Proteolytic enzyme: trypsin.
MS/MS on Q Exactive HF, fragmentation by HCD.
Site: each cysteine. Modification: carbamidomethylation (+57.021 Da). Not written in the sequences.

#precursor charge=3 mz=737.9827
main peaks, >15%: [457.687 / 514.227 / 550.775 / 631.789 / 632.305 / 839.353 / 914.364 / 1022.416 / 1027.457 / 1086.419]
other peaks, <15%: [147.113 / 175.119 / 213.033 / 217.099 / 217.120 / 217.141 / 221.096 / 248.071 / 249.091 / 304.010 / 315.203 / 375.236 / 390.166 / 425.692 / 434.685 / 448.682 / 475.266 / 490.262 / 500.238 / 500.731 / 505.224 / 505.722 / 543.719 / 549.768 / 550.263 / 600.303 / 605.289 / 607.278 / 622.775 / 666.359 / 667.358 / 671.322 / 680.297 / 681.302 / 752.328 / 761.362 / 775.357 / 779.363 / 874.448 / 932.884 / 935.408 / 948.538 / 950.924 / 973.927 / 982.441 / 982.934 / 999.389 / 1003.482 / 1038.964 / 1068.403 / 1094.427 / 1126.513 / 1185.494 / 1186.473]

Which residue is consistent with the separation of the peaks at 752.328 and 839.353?
The spacing comes out at 87.025. That corresponds to serine (S), residue mass 87.032.

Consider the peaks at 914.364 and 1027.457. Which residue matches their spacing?
Spacing 113.093 -> leucine or isoleucine (L/I), residue mass 113.084.

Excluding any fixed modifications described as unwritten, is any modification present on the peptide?
Yes, this peptide carries oxidation on M1 and oxidation on M14.

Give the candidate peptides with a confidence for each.
M(ox)TVDEHGQLVSCSM(ox)DDTVR (confidence 0.99)

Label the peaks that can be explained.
{"y(1)": 175.119, "y(3)": 375.236, "y(4)": 490.262, "y(5)": 605.289, "y(6)": 752.328, "y(7)": 839.353, "y(8)": 999.389, "y(9)": 1086.419, "y(9)++": 543.719, "y(10)": 1185.494, "y(16)++": 932.884, "y(17)++": 982.441, "b(2)": 249.091, "b(8)": 914.364, "b(8)++": 457.687, "b(9)": 1027.457, "b(9)++": 514.227, "b(10)": 1126.513, "b(11)++": 607.278, "y(7)-CH4SO": 775.357, "y(9)-CH4SO": 1022.416, "y(9)-H2O": 1068.403, "y(17)-NH3++": 973.927, "b(8)-H2O++": 448.682, "b(9)-H2O++": 505.224, "b(9)-NH3++": 505.722, "a(2)": 221.096, "internal SC": 248.071}

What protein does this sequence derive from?
WD repeat-containing protein 1 (WDR1, Q2KJH4), residues 371 to 389.

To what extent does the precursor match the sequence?
Calc. m/z 737.9820, error +0.9 ppm.

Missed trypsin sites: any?
Count: 0.

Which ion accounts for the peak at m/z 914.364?
Peak at m/z 914.364, assigned b(8): the first 8 residues (MTVDEHGQ), charge 1+.